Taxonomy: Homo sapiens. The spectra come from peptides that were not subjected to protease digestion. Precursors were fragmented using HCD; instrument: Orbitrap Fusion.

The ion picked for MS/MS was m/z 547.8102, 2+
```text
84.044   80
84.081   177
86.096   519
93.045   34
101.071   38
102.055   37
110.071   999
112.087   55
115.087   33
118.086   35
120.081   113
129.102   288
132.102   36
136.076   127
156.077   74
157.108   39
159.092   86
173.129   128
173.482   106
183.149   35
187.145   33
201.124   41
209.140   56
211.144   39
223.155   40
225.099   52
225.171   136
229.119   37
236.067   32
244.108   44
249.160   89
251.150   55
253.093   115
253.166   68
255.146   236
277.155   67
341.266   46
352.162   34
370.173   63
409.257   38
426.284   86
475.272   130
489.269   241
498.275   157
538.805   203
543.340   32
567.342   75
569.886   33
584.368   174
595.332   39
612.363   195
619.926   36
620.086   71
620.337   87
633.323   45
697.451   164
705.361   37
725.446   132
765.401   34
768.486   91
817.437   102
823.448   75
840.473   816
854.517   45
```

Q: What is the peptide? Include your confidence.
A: RLVGWIDHV
Probability: 0.99
Other contenders: none close

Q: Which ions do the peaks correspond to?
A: 118.086: y1 | 255.146: y2 | 370.173: y3 | 426.284: b4 | 612.363: b5 | 725.446: b6 | 840.473: b7 | 489.269: b8^2+ | 352.162: y3-H2O | 253.166: b2-NH3 | 409.257: b4-NH3 | 595.332: b5-NH3 | 823.448: b7-NH3 | 341.266: a3 | 584.368: a5 | 697.451: a6 | 538.805: precursor-H2O^2+ | 201.124: int ID-CO | 225.099: int DH-CO | 229.119: int ID | 244.108: int GW | 253.093: int DH | 86.096: L/I immonium | 110.071: H immonium | 112.087: R-NH3 immonium | 159.092: W immonium

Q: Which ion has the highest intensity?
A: The peak at m/z 110.071 comes from H immonium, that is, the immonium ion of histidine.

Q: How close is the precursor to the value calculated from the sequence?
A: Theory gives m/z 547.8089; the error is then +2.4 ppm.